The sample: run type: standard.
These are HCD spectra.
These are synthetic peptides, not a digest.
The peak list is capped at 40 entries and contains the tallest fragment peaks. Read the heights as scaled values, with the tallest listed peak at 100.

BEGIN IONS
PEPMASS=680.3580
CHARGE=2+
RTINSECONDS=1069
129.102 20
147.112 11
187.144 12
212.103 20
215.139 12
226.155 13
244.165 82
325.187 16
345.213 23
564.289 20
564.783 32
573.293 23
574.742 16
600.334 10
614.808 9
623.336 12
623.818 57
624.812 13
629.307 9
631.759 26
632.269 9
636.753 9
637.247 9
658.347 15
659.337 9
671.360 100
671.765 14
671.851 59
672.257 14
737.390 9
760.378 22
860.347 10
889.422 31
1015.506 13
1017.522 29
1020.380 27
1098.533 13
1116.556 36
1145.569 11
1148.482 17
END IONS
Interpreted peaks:
| m/z | ion |
|---|---|
| 147.112 | y1 +K |
| 244.165 | y2 +P |
| 345.213 | y3 +T |
| 760.378 | y6 +HFM |
| 889.422 | y7 +E |
| 1017.522 | y8 +K |
| 1145.569 | y9 +Q |
| 573.293 | y9++ |
| 623.818 | y10++ +T |
| 215.139 | b2 +IT |
| 600.334 | b5 +QKE |
| 737.390 | b6 +H |
| 1015.506 | b8 +FM |
| 1116.556 | b9 +T |
| 129.102 | y1-H2O |
| 226.155 | y2-H2O |
| 564.289 | y9-H2O++ |
| 564.783 | y9-NH3++ |
| 614.808 | y10-H2O++ |
| 325.187 | b3-H2O |
| 1098.533 | b9-H2O |
| 187.144 | a2 |
| 671.360 | precursor-H2O++ |
| 671.851 | precursor-NH3++ |
Shortlist:
* ITQKEHFMTPK (confidence 99%)
Chemical formula: C61H98N16O17S; Mass error: -0.2 ppm; Share of listed intensity explained: 74%; Bonds covered: 9 of 10; Observed mass: 1358.701 Da